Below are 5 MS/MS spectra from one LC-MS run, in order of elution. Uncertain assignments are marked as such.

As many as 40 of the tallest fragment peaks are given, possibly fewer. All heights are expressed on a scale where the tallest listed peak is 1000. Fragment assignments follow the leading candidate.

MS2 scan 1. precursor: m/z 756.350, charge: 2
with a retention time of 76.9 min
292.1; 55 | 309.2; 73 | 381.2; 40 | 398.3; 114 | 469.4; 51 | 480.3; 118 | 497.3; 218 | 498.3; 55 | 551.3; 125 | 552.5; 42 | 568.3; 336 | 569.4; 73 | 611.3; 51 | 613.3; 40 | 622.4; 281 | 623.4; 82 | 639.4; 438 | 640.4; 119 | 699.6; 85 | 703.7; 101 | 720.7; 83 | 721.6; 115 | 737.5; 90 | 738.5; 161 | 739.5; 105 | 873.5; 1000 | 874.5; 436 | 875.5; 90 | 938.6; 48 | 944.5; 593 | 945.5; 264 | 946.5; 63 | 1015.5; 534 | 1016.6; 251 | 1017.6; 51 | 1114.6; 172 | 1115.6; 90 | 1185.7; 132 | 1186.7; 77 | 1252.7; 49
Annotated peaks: 613.3 y4 | 873.5 y6 | 944.5 y7 | 1015.5 y8 | 1114.6 y9 | 1185.7 y10 | 699.6 y12 2+ | 398.3 b4 | 497.3 b5 | 568.3 b6 | 639.4 b7 | 309.2 b3-H2O | 381.2 b4-NH3 | 480.3 b5-NH3 | 551.3 b6-NH3 | 622.4 b7-NH3 | 469.4 a5 | 498.3 b5 13C | 552.5 b6-NH3 13C | 569.4 b6 13C | 623.4 b7-NH3 13C | 640.4 b7 13C | 874.5 y6 13C | 945.5 y7 13C | 1016.6 y8 13C | 1115.6 y9 13C | 1186.7 y10 13C
Proposed peptides: {"NPDAVAAPYC[Propionamide]YTR": "favoured, 70%"}

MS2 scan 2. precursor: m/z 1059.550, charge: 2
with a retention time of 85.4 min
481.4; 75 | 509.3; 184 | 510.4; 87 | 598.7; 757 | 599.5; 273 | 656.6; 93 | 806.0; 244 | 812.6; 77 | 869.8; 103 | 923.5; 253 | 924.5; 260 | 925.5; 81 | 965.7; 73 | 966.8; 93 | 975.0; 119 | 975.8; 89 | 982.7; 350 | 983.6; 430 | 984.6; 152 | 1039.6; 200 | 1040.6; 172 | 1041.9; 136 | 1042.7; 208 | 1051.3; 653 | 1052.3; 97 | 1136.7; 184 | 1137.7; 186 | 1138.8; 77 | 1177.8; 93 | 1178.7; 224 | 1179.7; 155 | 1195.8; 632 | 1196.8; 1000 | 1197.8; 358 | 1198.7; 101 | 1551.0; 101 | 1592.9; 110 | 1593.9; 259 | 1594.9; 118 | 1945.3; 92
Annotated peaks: 812.6 y8 | 982.7 y10 | 1195.8 y12 | 598.7 y12 2+ | 975.0 y20 2+ | 509.3 b6 | 923.5 b10 | 1136.7 b12 | 1177.8 y12-H2O | 1178.7 y12-NH3 | 1592.9 y16-NH3 | 481.4 a6 | 869.8 y18 2+ or y9 | 1179.7 y12-NH3 13C
Proposed peptides: {"LGPLGAP[Oxidation]GEDGRP[Oxidation]GPP[Oxidation]GSIGIR": "outside chance, 35%"}

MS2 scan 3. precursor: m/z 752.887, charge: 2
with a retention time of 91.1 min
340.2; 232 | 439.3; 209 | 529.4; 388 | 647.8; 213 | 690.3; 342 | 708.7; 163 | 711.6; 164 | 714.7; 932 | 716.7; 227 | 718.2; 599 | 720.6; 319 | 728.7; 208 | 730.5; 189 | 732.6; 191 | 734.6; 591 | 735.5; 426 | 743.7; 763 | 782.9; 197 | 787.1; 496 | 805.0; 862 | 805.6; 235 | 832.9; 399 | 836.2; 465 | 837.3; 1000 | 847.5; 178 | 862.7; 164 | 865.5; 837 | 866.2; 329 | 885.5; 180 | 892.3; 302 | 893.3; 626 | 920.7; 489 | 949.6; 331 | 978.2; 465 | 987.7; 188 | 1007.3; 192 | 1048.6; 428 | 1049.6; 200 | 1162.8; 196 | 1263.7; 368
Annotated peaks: 836.2 y7 | 949.6 y8 | 1048.6 y9 | 1263.7 y11 | 885.5 b8 | 439.3 b4-H2O | 743.7 prec-H2O 2+ | 1049.6 y9 13C
Proposed peptides: {"LQSQVISELDAC[Propionamide]K": "outside chance, 35%"}

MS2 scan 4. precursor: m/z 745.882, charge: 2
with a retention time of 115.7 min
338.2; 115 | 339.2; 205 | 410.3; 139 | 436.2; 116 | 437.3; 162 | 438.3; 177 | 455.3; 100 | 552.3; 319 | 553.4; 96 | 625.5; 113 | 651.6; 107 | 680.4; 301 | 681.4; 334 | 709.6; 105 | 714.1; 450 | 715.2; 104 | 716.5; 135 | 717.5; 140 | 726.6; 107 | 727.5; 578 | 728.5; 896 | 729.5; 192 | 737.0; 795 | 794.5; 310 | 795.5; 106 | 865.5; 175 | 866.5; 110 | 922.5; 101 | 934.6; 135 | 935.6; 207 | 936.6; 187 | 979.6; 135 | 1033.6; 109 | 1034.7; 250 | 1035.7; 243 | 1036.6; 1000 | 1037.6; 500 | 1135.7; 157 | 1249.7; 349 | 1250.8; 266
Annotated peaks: 552.3 y4 | 681.4 y5 | 794.5 y6 | 865.5 y7 | 979.6 y8 | 1036.6 y9 | 1135.7 y10 | 1249.7 y11 | 625.5 y11 2+ | 455.3 b4 | 338.2 b3-H2O | 339.2 b3-NH3 | 437.3 b4-H2O | 438.3 b4-NH3 | 680.4 b7-NH3 | 922.5 b9-NH3 | 737.0 prec-H2O 2+ | 553.4 y4 13C | 795.5 y6 13C | 866.5 y7 13C | 1037.6 y9 13C | 1250.8 y11 13C
Proposed peptides: {"QINVGNALEYVS[Formyl]R": "probable, 85%"}
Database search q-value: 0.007
Taxon: Homo sapiens

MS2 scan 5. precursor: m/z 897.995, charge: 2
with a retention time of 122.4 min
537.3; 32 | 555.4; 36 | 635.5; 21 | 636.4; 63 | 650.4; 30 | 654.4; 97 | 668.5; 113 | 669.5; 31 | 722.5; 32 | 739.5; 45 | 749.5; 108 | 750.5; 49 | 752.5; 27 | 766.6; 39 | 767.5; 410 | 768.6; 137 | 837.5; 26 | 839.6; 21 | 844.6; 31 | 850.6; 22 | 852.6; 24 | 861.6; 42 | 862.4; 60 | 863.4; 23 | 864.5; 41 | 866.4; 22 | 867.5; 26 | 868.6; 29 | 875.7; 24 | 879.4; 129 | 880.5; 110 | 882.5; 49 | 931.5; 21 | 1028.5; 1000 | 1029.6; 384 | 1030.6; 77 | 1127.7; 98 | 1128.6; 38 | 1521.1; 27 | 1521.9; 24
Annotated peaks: 931.5 y8 | 1028.5 y9 | 1127.7 y10 | 555.4 b6 | 668.5 b7 | 767.5 b8 | 864.5 b9 | 537.3 b6-H2O | 650.4 b7-H2O | 749.5 b8-H2O | 739.5 a8 | 669.5 b7 13C | 750.5 b8-H2O 13C | 768.6 b8 13C | 1029.6 y9 13C | 1128.6 y10 13C
Proposed peptides: {"GIISALLVPPETEEAKQ": "probable, 90%"}
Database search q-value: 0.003
Taxon: Homo sapiens

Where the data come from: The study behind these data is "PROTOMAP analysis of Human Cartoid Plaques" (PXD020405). Sampled organism(s): Homo sapiens. Proteins were cut into peptides with trypsin. Precursor fragmentation: CID. Low-resolution MS/MS; allow 0.5 m/z on fragment masses.